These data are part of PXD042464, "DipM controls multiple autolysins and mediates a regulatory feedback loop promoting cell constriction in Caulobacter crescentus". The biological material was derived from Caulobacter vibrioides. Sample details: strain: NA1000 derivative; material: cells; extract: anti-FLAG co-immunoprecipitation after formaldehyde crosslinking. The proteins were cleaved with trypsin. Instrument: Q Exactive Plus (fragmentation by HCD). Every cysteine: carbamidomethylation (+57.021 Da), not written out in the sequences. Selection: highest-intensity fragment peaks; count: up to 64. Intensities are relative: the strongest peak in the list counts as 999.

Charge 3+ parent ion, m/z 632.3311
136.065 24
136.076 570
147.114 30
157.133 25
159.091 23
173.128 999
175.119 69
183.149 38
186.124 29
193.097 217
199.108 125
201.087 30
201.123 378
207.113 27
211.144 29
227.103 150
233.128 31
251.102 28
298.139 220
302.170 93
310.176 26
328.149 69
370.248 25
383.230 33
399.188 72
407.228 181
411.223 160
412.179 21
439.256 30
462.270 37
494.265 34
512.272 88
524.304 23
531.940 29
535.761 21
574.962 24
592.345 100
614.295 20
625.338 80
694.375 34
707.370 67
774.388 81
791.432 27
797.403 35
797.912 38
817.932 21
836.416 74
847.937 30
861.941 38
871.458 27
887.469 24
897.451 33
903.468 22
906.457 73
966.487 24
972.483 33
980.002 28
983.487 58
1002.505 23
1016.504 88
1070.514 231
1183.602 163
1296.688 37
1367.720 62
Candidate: SITPEALISFEDGKPYK (0.99)
Chemical formula: C87H135N19O28 | Matched intensity: 73% | Cleavages seen: 13 of 16 | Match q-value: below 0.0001 | Protein: ROS/MUCR transcriptional regulator MucR1 (mucR1, A0A0H3C569)
Peak labels:
136.065 24 n/a
136.076 570 Y immonium
147.114 30 y1
157.133 25 n/a
159.091 23 n/a
173.128 999 a2
175.119 69 n/a
183.149 38 n/a
186.124 29 int(GK)
193.097 217 n/a
199.108 125 int(TP)
201.087 30 int(EA)
201.123 378 b2
207.113 27 n/a
211.144 29 n/a
227.103 150 int(PE)
233.128 31 n/a
251.102 28 n/a
298.139 220 int(PEA)
302.170 93 b3
310.176 26 y2
328.149 69 int(TPE)
370.248 25 n/a
383.230 33 n/a
399.188 72 int(TPEA)
407.228 181 y3
411.223 160 int(PEAL)
412.179 21 n/a
439.256 30 n/a
462.270 37 n/a
494.265 34 n/a
512.272 88 n/a
524.304 23 int(PEALI)
531.940 29 y14^3
535.761 21 y9^2
574.962 24 n/a
592.345 100 y5
614.295 20 n/a
625.338 80 n/a
694.375 34 b7-H2O
707.370 67 y6
774.388 81 n/a
791.432 27 n/a
797.403 35 y14^2
797.912 38 n/a
817.932 21 n/a
836.416 74 y7
847.937 30 y15^2
861.941 38 n/a
871.458 27 n/a
887.469 24 n/a
897.451 33 n/a
903.468 22 n/a
906.457 73 n/a
966.487 24 n/a
972.483 33 n/a
980.002 28 n/a
983.487 58 y8
1002.505 23 n/a
1016.504 88 n/a
1070.514 231 y9
1183.602 163 y10
1296.688 37 y11
1367.720 62 y12